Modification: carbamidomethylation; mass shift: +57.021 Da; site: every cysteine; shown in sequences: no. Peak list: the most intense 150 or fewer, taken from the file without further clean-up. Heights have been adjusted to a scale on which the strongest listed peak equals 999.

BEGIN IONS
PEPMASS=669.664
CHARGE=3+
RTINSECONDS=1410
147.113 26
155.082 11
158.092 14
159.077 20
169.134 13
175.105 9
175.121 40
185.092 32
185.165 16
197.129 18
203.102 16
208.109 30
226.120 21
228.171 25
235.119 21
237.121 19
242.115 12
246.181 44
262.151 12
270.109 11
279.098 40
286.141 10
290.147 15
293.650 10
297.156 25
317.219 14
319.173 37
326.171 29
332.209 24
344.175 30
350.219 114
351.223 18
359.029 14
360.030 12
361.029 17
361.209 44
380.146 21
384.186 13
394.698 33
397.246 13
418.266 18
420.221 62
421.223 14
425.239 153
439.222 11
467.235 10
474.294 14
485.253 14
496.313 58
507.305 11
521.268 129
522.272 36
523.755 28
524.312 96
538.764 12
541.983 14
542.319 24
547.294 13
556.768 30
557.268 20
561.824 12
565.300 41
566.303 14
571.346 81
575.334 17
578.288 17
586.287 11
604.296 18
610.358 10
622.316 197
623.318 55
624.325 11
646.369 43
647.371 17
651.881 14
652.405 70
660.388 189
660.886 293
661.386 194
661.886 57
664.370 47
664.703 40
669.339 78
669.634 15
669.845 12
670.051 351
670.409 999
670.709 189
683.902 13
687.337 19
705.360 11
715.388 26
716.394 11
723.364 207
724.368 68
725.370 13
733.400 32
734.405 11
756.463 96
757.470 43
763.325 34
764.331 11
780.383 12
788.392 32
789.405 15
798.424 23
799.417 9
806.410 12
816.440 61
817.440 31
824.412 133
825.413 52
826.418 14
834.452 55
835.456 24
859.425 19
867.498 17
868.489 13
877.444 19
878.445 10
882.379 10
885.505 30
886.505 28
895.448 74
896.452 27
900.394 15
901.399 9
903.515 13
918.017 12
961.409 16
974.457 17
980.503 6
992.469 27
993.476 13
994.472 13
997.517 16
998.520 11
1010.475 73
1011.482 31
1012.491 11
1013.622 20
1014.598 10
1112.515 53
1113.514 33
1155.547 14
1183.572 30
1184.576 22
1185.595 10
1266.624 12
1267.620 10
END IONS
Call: LVHPGAASTYDATTTTTGSR
Reliability: 99%
PTMs: none; Formula: C84H135N25O32; Theoretical neutral mass: 2005.9705 Da; Explained intensity: 34%; Backbone bonds with an ion: 15 of 19
Labelled peaks: PG internal at 155.082, y1-17 at 158.092, AS internal at 159.077, y1 at 175.121, TT-18 internal at 185.092, a2 at 185.165, TT internal at 203.102, HP internal at 235.119, y2 at 262.151, YD internal at 279.098, PGAA internal at 297.156, y3 at 319.173, b3-18 at 332.209, b3 at 350.219, b3 M+1 at 351.223, TYD internal at 380.146, PGAAS internal at 384.186, y4 at 420.221, y4 M+1 at 421.223, y9-18(2+) at 439.222, y5 at 521.268, y5 M+1 at 522.272, b11(2+) at 556.768, b11(2+) M+1 at 557.268, b6 at 575.334, y6 at 622.316, y6 M+1 at 623.318, y6 M+2 at 624.325, b7 at 646.369, b7 M+1 at 647.371, y7-18 at 705.360, b8-18 at 715.388, b8-18 M+1 at 716.394, y7 at 723.364, y7 M+1 at 724.368, y7 M+2 at 725.370, b8 at 733.400, b8 M+1 at 734.405, b9-18 at 816.440, b9-18 M+1 at 817.440, y8 at 824.412, y8 M+1 at 825.413, y8 M+2 at 826.418, b9 at 834.452, b9 M+1 at 835.456, y9-18 at 877.444, y9-18 M+1 at 878.445, y9 at 895.448, y9 M+1 at 896.452, y10-18 at 992.469, y10-18 M+1 at 993.476, y10-18 M+2 at 994.472, b10 at 997.517, b10 M+1 at 998.520, y10 at 1010.475, y10 M+1 at 1011.482, y10 M+2 at 1012.491, b12 at 1183.572, b12 M+1 at 1184.576, b13-18 at 1266.624, b13-18 M+1 at 1267.620
Likely interfering peptide: QPVKEPLQTGIK (2+), giving y1 at 147.113, b2 at 226.120, y3 at 317.219, y4 at 418.266, y7 at 756.463, y8 at 885.505

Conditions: Organism: Frankia alni ACN14a. Recorded for this sample: strain: ACN14a. Proteins were digested with trypsin. The experiment used Q Exactive as its mass spectrometer.